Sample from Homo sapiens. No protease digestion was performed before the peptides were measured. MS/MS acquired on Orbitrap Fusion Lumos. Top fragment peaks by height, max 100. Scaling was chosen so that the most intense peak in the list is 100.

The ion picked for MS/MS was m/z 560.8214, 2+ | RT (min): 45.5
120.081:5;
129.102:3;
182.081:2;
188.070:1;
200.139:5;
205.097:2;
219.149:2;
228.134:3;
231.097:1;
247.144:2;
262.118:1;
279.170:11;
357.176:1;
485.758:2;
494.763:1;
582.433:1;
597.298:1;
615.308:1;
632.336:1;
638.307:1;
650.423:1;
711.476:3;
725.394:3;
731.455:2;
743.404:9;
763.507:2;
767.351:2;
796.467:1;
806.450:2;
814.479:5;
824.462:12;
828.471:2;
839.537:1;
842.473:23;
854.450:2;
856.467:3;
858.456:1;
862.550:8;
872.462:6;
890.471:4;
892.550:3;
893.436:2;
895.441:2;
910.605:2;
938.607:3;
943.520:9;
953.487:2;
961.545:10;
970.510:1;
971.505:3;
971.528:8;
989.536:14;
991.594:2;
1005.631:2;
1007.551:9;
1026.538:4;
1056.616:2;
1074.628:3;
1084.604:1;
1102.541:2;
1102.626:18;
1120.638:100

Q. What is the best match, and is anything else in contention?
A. EESRIKVFL
Match confidence: very strong
Alternatives: none found

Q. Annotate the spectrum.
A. imm F at 120.081, a_2 at 231.097, y_2 at 279.170, b_5-18 at 597.298, b_5 at 615.308, b_6-18 at 725.394, b_6 at 743.404, a_7 at 814.479, b_7-18 at 824.462, b_7 at 842.473, y_7 at 862.550, a_8 at 961.545, b_8-18 at 971.528, b_8 at 989.536, y_8 at 991.594, prec at 1120.638

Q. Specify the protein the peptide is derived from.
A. Ribosomal RNA processing protein 1 homolog B (RRP1B, Q14684), residues 138 to 146.

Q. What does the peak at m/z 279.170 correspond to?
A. m/z 279.170 is due to y_2, that is, the last 2 residues (FL), charge 1+.